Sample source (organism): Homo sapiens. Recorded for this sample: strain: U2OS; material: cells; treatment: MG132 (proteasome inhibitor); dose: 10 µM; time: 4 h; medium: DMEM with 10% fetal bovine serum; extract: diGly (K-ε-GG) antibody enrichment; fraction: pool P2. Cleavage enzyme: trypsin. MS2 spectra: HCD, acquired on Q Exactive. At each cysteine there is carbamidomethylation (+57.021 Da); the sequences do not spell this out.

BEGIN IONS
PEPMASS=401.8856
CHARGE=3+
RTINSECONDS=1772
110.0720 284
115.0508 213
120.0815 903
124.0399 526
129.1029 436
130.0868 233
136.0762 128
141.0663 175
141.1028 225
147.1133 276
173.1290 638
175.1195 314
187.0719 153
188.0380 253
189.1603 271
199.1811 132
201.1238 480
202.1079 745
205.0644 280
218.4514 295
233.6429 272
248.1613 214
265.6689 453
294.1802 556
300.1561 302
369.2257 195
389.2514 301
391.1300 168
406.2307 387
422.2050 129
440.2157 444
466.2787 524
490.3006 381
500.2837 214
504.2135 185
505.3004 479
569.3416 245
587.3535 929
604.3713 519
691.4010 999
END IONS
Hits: {"GM(+15.99)GELLPTK(+114.04)K": "99%"}
Modifications: oxidation on M2 and a diglycine remnant of ubiquitin on K9
Elemental formula: C51H90N14O17S
Calculated monoisotopic mass: 1202.6329 Da
Precursor error: +1.7 ppm
Intensity explained: 33%
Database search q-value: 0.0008
Measured neutral mass: 1202.635 Da
Explained peaks: y1-H2O at 129.10; y1-NH3 at 130.09; b2-CH4SO at 141.07; y1 at 147.11; b2 at 205.06; y4++ at 294.18; int GEL at 300.16; y2 at 389.25; b4 at 391.13; b5-CH4SO at 440.22; y3 at 490.30; b5 at 504.21; y4-H2O at 569.34; y4 at 587.35